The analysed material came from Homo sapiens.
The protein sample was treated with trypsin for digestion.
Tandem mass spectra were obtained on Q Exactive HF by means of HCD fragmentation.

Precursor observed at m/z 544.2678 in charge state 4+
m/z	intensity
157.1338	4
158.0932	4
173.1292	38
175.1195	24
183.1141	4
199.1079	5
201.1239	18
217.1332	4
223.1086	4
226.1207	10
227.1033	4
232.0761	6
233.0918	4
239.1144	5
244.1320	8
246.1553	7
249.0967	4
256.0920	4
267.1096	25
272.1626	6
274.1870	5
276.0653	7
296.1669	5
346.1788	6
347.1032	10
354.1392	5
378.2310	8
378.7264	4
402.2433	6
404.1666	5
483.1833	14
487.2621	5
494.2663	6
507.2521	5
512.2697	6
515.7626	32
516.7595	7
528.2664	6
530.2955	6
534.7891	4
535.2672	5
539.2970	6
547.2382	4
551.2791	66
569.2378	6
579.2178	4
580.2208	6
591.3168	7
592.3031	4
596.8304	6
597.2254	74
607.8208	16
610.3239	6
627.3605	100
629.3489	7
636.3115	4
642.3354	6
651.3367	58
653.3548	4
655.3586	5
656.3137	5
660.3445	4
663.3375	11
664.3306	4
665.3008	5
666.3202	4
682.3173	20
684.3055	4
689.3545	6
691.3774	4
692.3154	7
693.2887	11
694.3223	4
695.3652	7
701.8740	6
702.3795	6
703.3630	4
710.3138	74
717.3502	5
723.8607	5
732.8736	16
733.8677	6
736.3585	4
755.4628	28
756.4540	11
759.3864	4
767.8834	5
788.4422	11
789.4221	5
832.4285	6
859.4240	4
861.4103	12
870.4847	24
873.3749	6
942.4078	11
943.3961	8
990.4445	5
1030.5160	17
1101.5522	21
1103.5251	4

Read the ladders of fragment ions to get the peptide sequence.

The precursor m/z of 544.2678 at charge 4+ translates to a neutral mass of 2173.042 Da.

From the C-terminus, the y series, with water plus one proton (19.018) as its origin:
y1 175.1195: +156.1017 = R
y2 274.1870: +99.0675 = V
y3 402.2433: +128.0563 = Q
y4 530.2955: +128.0522 = Q
y5 627.3605: +97.0650 = P
y6 755.4628: +128.1023 = K
y7 870.4847: +115.0219 = D
y8 1030.5160: +160.0313 = C(+57.02)
y9 1101.5522: +71.0362 = A
Remainder from the last y ion to MH+: 1072.50 = a gap of unknown composition

Stepping through the b ions from the N-terminus, beginning from a proton (1.007):
b2 267.1096: +266.1023 = a gap consistent with E + H
b3 354.1392: +87.0296 = S
b4 483.1833: +129.0441 = E
b5 597.2254: +114.0421 = N
b6 710.3138: +113.0884 = L/I
b7 873.3749: +163.0611 = Y

From b 873.3749, y 1101.5522 and the neutral mass: 200.13 = a gap consistent with L/I + S, or T + V

Putting the steps together: (266.1023 Da)SENLY(200.13 Da)AC[+57.0215]DKPQQVR. This is not a full sequence. L is written for L/I.

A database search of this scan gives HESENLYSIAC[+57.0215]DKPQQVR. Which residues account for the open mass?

- HE: calculated 266.102, observed 266.1023
- SI: calculated 200.116, observed 200.13
The whole peptide comes to 2173.022 Da, against 2173.042 measured.

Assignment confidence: 99%
Labelled peaks:
627.3605 y5
710.3138 b6
597.2254 b5
551.2791 y9(2+)
651.3367 y11(2+)
173.1292 internal-SI-28
515.7626 y8(2+)
755.4628 y6
267.1096 b2
175.1195 y1
870.4847 y7
1101.5522 y9
682.3173 a6
201.1239 internal-SI
1030.5160 y8
732.8736 y12(2+)
607.8208 y10(2+)
483.1833 b4
693.2887 b6-17
942.4078 b8-18
226.1207 internal-PQ
347.1032 internal-AC[+57.0215]D
378.2310 y6(2+)
244.1320 internal-DK
943.3961 b8-17
276.0653 internal-C[+57.0215]D
232.0761 internal-AC[+57.0215]
402.2433 y3
272.1626 internal-SIA
642.3354 y11-18(2+)
873.3749 b7
530.2955 y4
610.3239 y5-17
507.2521 y8-17(2+)
354.1392 b3
723.8607 y12-18(2+)
789.4221 y13(2+)
239.1144 a2
274.1870 y2
249.0967 b2-18
158.0932 y1-17
579.2178 b5-18
183.1141 internal-SI-18
233.0918 b4-18(2+)